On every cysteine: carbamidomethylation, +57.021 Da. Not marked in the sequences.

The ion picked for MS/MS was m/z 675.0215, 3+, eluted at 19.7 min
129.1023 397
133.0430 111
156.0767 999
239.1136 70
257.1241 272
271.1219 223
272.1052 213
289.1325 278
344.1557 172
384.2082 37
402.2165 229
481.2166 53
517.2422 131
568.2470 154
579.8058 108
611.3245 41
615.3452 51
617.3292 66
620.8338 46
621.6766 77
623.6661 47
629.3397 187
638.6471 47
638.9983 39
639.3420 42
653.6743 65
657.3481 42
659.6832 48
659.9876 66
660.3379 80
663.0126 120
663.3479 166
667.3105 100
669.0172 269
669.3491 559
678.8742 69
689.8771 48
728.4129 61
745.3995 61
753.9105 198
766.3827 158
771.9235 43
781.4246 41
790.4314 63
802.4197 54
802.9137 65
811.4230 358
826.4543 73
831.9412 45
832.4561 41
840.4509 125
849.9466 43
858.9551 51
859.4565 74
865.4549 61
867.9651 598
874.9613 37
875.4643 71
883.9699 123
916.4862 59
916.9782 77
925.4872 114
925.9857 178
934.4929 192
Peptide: CKIDQTQRKVVVSHSTH - 99%
Monoisotopic mass: 2022.0429 Da
Mass error: -0.1 ppm
Species: Homo sapiens
Precursor neutral mass: 2022.043 Da
Peptide ends: one end was not made by the enzyme
Order not fixed by the main ion series: T6-K9
Annotated peaks:
ion	m/z
y1	156.0767
y15 2+	867.9651
precursor-NH3 3+	669.3491
y14 2+	811.4230
b2	289.1325
y2	257.1241
precursor-H2O 3+	669.0172
b3	402.2165
b2-H2O	271.1219
b2-NH3	272.1052
y13 2+	753.9105
b16 2+	934.4929
b10 2+	629.3397
b16-NH3 2+	925.9857
y3	344.1557
y7	766.3827
y5	568.2470
b4	517.2422
b14 2+	840.4509
b15 2+	883.9699
b16-H2O 2+	925.4872
a1	133.0430
b9 2+	579.8058
y6	667.3105
y16 3+	621.6766
y15-NH3 2+	859.4565
b15-NH3 2+	875.4643
y2-H2O	239.1136
b11 2+	678.8742
y14-NH3 2+	802.9137
y13-NH3 2+	745.3995
y8	865.4549
b12 2+	728.4129
y14-H2O 2+	802.4197
y4	481.2166
y15-H2O 2+	858.9551
y12 2+	689.8771
b14-NH3 2+	831.9412
b13 2+	771.9235
b15-H2O 2+	874.9613
b3-H2O	384.2082

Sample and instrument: Species sampled: Homo sapiens. Recorded for this sample: strain: HEK 293T; extract: chymotrypsin digest. Digestion of the proteins employed chymotrypsin. For these measurements the instrument was Q Exactive and fragmentation was done by HCD.